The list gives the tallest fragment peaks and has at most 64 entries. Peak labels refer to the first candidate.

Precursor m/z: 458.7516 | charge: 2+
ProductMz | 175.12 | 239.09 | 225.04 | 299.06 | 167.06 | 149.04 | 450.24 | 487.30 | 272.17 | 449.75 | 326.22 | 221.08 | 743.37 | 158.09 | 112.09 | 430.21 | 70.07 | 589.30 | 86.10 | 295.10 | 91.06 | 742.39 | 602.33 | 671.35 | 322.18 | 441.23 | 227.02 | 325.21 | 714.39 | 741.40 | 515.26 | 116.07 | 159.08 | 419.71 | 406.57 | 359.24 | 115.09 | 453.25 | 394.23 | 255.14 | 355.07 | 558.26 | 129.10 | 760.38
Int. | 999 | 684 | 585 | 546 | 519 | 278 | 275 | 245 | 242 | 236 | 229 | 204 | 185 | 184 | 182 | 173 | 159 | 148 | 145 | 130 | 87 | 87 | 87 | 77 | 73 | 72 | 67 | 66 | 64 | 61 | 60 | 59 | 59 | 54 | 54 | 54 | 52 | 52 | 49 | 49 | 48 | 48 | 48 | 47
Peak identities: y1 +R = 175.12, y3 +LA = 359.24, y4 +Q = 487.30, y5 +D = 602.33, b2 +AS = 159.08, b4 +RD = 430.21, b5 +Q = 558.26, b6 +L = 671.35, b7 +A = 742.39, y1-NH3 = 158.09, y6-NH3 = 741.40, a7 = 714.39, precursor-H2O^2 = 449.75, precursor-NH3^2 = 450.24, imm. L/I = 86.10, imm. R-NH3 = 112.09
Top candidate: ASRDQLAR
Chance of being right: 0.99
Mods: none; Theoretical neutral mass: 915.4886 Da; Mass error: +0.0 ppm; Explained intensity: 38%; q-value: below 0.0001; Observed mass: 915.489 Da

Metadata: The sample is from Frankia alni ACN14a. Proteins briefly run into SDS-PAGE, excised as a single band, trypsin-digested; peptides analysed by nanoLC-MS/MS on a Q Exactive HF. Digestion of the proteins employed trypsin.